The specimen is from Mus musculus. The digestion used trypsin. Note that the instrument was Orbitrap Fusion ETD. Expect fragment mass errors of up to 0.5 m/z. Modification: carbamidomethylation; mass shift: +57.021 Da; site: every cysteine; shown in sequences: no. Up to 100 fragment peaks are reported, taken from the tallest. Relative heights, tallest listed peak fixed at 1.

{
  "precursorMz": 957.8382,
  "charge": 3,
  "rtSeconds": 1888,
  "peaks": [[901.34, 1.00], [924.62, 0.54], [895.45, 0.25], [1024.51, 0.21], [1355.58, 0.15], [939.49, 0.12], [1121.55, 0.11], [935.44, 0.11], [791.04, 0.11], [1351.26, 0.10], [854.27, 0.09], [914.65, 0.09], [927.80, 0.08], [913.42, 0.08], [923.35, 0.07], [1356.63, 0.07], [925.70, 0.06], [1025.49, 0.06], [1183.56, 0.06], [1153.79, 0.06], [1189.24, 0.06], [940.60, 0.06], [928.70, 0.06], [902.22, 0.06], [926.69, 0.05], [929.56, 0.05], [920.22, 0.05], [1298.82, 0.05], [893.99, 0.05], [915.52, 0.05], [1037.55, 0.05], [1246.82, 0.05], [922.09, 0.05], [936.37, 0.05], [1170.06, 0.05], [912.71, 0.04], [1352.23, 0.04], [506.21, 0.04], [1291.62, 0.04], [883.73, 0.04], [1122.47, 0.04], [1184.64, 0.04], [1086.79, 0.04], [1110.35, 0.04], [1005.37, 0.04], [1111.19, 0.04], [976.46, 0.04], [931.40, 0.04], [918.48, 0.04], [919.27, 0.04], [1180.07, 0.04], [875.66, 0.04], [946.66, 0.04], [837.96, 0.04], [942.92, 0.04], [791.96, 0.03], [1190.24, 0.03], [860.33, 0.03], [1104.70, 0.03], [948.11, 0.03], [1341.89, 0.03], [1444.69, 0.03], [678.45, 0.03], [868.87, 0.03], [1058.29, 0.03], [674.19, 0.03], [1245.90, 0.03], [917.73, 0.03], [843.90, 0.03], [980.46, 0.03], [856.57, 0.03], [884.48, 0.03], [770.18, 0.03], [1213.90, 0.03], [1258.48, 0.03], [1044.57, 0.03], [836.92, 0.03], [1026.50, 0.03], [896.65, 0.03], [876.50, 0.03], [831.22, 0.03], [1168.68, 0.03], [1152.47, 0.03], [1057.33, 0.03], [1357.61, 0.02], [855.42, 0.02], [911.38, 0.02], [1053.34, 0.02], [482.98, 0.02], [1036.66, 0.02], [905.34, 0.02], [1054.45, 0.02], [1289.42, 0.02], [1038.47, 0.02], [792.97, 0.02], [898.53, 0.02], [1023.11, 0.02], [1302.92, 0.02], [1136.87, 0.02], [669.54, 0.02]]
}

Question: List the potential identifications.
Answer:
#1 AVPLNASKQDGPLPKPHSVSLNDTETR, probability 99%

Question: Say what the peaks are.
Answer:
ion	m/z
y(4)	506.21
y(14)(2+)	791.04
y(25)(3+)	901.34
y(17)(2+)	924.62
y(8)	935.44
y(8) isotope	936.37
b(10)	1024.51
b(10) isotope	1025.49
y(10)	1121.55
y(10) isotope	1122.47
b(13)	1291.62
y(25)(2+)	1351.26
y(12)	1355.58
y(12) isotope	1356.63

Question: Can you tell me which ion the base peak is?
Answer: The ion y(25)(3+) gives the peak at m/z 901.34; it corresponds to the last 25 residues (PLNASKQDGPLPKPHSVSLNDTETR), charge 3+.

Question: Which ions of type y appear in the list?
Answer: y4, y8, y10, y12, y14, y17 and y25.

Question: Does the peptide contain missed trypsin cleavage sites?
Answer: 1, namely after K8.